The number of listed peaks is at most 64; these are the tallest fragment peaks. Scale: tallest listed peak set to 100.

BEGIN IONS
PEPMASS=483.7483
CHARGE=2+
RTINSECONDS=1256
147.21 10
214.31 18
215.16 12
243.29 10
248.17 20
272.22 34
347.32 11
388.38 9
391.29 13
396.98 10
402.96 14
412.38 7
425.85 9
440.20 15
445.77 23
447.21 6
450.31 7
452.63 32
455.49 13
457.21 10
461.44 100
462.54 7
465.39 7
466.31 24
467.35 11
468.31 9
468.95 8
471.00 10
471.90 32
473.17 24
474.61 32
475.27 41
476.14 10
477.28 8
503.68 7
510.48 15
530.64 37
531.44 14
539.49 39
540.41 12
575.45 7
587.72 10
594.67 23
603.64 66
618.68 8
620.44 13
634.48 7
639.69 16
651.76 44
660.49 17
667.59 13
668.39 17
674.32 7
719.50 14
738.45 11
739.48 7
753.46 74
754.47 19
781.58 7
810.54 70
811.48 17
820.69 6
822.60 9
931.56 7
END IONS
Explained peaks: 147.21 = y1; 248.17 = y2; 347.32 = y3; 510.48 = y4; 639.69 = y5; 753.46 = y6; 810.54 = y7; 214.31 = b2; 457.21 = b4; 620.44 = b5; 719.50 = b6; 820.69 = b7; 474.61 = precursor-H2O++; 754.47 = y6 isotope; 811.48 = y7 isotope
Leading candidate: [+57.0215]-VGNEYVTK 0.75

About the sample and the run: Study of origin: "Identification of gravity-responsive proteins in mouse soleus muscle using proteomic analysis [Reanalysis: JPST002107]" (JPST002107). Sample origin: Mus musculus. Proteolytic enzyme: trypsin. The instrument in this experiment was LTQ Orbitrap Elite; ions were fragmented by CID. Low-resolution MS/MS; allow 0.5 m/z on fragment masses.